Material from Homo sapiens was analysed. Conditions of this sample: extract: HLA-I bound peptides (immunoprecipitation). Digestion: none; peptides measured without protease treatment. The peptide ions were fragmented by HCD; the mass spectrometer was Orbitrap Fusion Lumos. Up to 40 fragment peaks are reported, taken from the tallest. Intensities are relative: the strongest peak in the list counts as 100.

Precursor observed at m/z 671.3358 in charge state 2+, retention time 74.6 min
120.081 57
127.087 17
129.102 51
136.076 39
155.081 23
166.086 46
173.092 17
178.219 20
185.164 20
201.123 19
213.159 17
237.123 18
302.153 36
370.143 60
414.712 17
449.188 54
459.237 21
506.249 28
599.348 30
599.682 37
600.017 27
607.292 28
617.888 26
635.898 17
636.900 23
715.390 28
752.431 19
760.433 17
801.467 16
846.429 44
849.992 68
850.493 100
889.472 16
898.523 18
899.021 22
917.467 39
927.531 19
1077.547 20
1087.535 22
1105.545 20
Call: RIFGPGSMASTAF, probability 0.90
Mods: none
Formula: C60H92N16O17S
Monoisotopic mass: 1340.6547 Da
Mass error: +1.7 ppm
Share of listed intensity explained: 29%
Source protein: Rho family-interacting cell polarization regulator 1 (RIPOR1, Q6ZS17)
Protein positions: 1211-1223
Species: Homo sapiens
Observed mass: 1340.657 Da
Peaks accounted for: y_1 (166.086); y_2 (237.123); b_7 (715.390); b_8 (846.429); b_9 (917.467); b_9^2 (459.237); b_11 (1105.545); b_8-H2O^2 (414.712); b_11-H2O (1087.535); a_9 (889.472); a_11 (1077.547); F immonium (120.081)